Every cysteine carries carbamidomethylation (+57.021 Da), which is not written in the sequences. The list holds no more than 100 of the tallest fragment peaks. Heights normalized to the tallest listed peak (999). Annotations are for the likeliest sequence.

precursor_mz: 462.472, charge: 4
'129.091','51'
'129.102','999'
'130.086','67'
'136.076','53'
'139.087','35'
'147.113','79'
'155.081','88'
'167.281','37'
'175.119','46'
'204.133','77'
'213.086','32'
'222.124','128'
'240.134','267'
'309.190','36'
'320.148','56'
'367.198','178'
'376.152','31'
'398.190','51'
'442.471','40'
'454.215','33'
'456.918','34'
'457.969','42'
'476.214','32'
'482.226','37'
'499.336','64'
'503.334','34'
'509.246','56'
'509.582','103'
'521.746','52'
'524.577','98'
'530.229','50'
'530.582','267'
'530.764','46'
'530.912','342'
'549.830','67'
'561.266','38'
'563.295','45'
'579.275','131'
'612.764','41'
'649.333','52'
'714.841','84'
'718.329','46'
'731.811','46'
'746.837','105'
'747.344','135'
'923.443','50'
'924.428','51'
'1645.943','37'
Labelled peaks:
mz,ion
147.113,y1
204.133,y2
367.198,y3
482.226,y4
579.275,y5
923.443,y8
530.764,y9^2+
718.329,y12^2+
746.837,y13^2+
530.582,y14^3+
398.190,y14^4+
924.428,b8
129.102,y1-H2O
130.086,y1-NH3
561.266,y5-H2O
521.746,y9-H2O^2+
714.841,y13-CH4SO^2+
240.134,b2-H2O
457.969,prec-H2O^4+
376.152,int(IM(ox)D)
530.229,int(PGIM(ox)D)
136.076,Y immonium
530.912,y14^3+ M+1
747.344,y13^2+ M+1
Candidate peptides:
* EKPGIM(ox)DHSEKPDYGK	0.99
Mods: oxidation on M6
Bond coverage: 10 of 15
From protein: Sodium/proton-translocating pyrophosphatase (JAZ07_21350, A0A9E4N7K3)
Measured neutral mass: 1845.859 Da
Order taken from the database: E1-K2, I5-D7, S9-K11

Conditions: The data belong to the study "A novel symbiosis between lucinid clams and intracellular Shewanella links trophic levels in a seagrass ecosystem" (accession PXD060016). Sample details: organism: Loripes orbiculatus with symbionts (Candidatus Thiodiazotropha taylori, Shewanella sp.); material: gill tissue; setting: intertidal seagrass sediment. Protease for the digest: trypsin. How were the spectra acquired? On Q Exactive HF, using HCD.